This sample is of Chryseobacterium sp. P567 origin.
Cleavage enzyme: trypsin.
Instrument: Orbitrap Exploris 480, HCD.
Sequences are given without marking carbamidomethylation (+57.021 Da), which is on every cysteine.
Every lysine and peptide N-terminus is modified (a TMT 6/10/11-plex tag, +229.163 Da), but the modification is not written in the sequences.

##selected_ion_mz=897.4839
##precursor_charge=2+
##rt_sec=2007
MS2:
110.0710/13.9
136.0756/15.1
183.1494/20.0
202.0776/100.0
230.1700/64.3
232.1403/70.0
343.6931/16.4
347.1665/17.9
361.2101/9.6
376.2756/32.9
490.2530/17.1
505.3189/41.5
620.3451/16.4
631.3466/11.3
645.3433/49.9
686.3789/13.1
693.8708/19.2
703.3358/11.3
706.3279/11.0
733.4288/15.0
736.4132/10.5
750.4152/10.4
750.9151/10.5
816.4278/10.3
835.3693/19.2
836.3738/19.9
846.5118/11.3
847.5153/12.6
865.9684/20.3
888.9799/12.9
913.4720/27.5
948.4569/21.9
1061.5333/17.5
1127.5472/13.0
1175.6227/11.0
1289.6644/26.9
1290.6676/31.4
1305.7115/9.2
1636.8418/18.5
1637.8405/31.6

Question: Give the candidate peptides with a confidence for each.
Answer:
1) MESEEIIIDEK [near certain, 99%]

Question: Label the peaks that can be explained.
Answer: cleaved tag 230.1700; b1 361.2101; y1 376.2756; b2 490.2530; y2 505.3189; y3 620.3451; b4 706.3279; y4 733.4288; b5 835.3693; b5 isotope 836.3738; y5 846.5118; b6 948.4569; b7 1061.5333